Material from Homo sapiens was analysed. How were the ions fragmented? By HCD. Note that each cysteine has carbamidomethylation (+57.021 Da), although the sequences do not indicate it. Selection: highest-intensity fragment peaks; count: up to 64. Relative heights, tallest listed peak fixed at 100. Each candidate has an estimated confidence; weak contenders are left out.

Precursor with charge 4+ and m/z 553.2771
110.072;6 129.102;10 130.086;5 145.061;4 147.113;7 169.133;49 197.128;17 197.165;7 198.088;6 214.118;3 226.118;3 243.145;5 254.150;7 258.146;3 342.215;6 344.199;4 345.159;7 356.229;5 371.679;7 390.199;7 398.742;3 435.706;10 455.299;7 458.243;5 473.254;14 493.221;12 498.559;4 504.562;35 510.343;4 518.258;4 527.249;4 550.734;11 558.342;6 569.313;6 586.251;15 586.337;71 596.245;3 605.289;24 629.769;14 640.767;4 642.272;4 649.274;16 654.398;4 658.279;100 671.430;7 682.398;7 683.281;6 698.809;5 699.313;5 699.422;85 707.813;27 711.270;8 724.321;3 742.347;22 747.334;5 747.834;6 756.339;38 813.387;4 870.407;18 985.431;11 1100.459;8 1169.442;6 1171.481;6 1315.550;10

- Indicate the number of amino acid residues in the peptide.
  Length: 21 residues.

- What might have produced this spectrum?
  KNVMLLPVGSADDGAHSQNEK, almost certain, 99%

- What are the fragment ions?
  y1 = 147.113, y3 = 390.199, y4 = 518.258, y5 = 605.289, y6 = 742.347, y6 2+ = 371.679, y7 = 813.387, y8 = 870.407, y8 2+ = 435.706, y9 = 985.431, y9 2+ = 493.221, y10 = 1100.459, y10 2+ = 550.734, y11 2+ = 586.251, y12 2+ = 629.769, y13 = 1315.550, y13 2+ = 658.279, y14 2+ = 707.813, y15 2+ = 756.339, y15 3+ = 504.562, b2 = 243.145, b3 = 342.215, b4 = 473.254, b5 = 586.337, b6 = 699.422, b7 2+ = 398.742, y1-H2O = 129.102, y1-NH3 = 130.086, y2-H2O = 258.146, y13-H2O 2+ = 649.274, y14-H2O 2+ = 698.809, y15-H2O 2+ = 747.334, b2-NH3 = 226.118, b5-NH3 = 569.313, b6-NH3 = 682.398, a5 = 558.342, a6 = 671.430, int(GS) = 145.061, int(PV-CO) = 169.133, int(PV) = 197.128, int(NV) = 214.118, int(PVG) = 254.150, int(VML) = 344.199, int(NVM) = 345.159, int(NVML) = 458.243, int(PVGSAD) = 527.249, imm. H = 110.072, y14-H2O 2+ isotope = 699.313, y15-H2O 2+ isotope = 747.834

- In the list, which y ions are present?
  y1, y3, y4, y5, y6, y7, y8, y9, y10, y11, y12, y13, y14 and y15.

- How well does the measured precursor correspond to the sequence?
  The calculated m/z comes out at 553.2772, for an error of -0.2 ppm.